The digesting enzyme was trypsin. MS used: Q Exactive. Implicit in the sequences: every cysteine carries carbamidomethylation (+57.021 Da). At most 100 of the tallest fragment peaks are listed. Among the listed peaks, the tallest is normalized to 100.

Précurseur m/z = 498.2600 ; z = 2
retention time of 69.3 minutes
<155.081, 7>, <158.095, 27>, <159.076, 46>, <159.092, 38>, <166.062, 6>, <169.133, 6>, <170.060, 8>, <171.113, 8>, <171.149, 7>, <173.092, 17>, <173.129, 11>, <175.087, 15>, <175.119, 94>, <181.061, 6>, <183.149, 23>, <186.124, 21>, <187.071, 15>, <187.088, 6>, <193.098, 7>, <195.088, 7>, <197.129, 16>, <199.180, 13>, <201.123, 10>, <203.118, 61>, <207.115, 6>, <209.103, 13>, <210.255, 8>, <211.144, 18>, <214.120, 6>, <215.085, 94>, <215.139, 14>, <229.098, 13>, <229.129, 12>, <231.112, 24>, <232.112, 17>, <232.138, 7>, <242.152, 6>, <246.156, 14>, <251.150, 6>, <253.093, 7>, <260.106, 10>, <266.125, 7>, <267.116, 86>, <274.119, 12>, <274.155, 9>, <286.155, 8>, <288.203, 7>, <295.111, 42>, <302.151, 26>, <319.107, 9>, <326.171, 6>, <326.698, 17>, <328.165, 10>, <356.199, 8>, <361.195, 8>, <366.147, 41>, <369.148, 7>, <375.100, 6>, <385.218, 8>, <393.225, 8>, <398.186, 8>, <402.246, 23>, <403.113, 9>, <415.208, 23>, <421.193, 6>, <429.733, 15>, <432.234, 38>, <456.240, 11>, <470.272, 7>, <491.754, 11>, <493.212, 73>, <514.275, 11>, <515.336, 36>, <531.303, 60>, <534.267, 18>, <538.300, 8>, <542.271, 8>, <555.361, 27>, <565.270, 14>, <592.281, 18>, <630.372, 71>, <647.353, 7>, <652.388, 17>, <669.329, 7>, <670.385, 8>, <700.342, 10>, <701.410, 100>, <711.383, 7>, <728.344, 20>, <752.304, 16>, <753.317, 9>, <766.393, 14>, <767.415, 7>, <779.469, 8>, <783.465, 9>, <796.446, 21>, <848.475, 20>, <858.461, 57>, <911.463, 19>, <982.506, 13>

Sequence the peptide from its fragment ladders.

The 2+ precursor ion, m/z 498.2600, has neutral mass 994.505 Da.

y ladder, starting at 19.018 for water plus a proton, read from the C-terminus:
y1 175.119: +156.101 = R
y2 246.156: +71.037 = A
y3 432.234: +186.078 = W
y4 531.303: +99.069 = V
y5 630.372: +99.069 = V
y6 701.410: +71.038 = A
MH+ exceeds the last y ion by 294.10, corresponding to perhaps F + M(+15.99), or M + Y (order unknown)

b ladder as read from the N-terminus, with a proton (1.007) as the base:
b2 295.111: +294.104 = perhaps F + M(+15.99), or M + Y (order unknown)
b3 366.147: +71.036 = A

Reading, N- to C-terminus: [294.104]AVVWAR (unresolved stretches are given as masses).

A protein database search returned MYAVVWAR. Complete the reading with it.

- MY: calculated 294.104, observed 294.104
Total: 994.506 Da calculated, 994.505 Da from the precursor.

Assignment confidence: 99%
Ions assigned: 175.119 is y1+, 246.156 is y2+, 432.234 is y3+, 531.303 is y4+, 630.372 is y5+, 701.410 is y6+, 295.111 is b2+, 366.147 is b3+, 158.095 is y1-NH3+, 229.129 is y2-NH3+, 415.208 is y3-NH3+, 514.275 is y4-NH3+, 267.116 is a2+, 159.092 is immonium W